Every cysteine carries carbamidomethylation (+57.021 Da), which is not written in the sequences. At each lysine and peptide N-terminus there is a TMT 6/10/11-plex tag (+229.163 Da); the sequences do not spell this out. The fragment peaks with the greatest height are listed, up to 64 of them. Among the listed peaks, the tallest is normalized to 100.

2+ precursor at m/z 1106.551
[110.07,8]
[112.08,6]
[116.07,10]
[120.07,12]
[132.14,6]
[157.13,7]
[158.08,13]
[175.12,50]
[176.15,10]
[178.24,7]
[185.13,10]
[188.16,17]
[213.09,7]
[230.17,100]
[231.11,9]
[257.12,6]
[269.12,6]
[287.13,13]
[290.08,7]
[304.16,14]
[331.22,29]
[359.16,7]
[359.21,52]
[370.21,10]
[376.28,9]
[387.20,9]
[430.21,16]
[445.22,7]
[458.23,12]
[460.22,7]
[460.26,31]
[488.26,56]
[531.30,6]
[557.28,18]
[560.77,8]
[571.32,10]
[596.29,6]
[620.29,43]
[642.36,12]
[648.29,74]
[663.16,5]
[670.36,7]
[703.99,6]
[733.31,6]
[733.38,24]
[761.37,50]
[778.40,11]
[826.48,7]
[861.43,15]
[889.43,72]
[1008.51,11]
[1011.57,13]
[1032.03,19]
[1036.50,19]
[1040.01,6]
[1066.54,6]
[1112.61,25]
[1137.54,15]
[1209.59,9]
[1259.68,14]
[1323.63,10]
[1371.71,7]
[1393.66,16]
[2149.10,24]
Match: EECLQFTANALALAM[Oxidation]ER
Match probability: 0.99
Also possible: none
PTMs: oxidation on M15 | Elemental formula: C91[13C]4H155N24[15N]O31S2 | Monoisotopic mass: 2211.0867 Da | Bonds covered: 10 of 16 | Protein's organism: Homo sapiens | Residues the ladder does not order: A8-A10, L11-M15
Identified fragments: 175.12: y(1), 185.13: internal AL, 230.17: whole tag, 257.12: internal ANA, 287.13: y(2)-NH3, 290.08: internal EC, 304.16: y(2), 331.22: a(1), 359.21: b(1), 370.21: internal ANAL, 387.20: y(3)-CH4SO, 458.23: y(4)-CH4SO, 460.26: a(2), 488.26: b(2), 571.32: y(5)-CH4SO, 620.29: a(3), 642.36: y(6)-CH4SO, 648.29: b(3), 733.38: a(4), 761.37: b(4), 826.48: y(8)-CH4SO, 861.43: a(5), 889.43: b(5), 1036.50: b(6), 1112.61: y(11)-CH4SO, 1137.54: b(7), 1259.68: y(12)-CH4SO, 1393.66: b(10)

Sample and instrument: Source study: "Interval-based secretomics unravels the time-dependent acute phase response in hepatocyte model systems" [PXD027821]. This one is from Homo sapiens. Sample conditions: material: secretome (cell culture supernatant). Protease used: trypsin. The measurements were made on Q Exactive.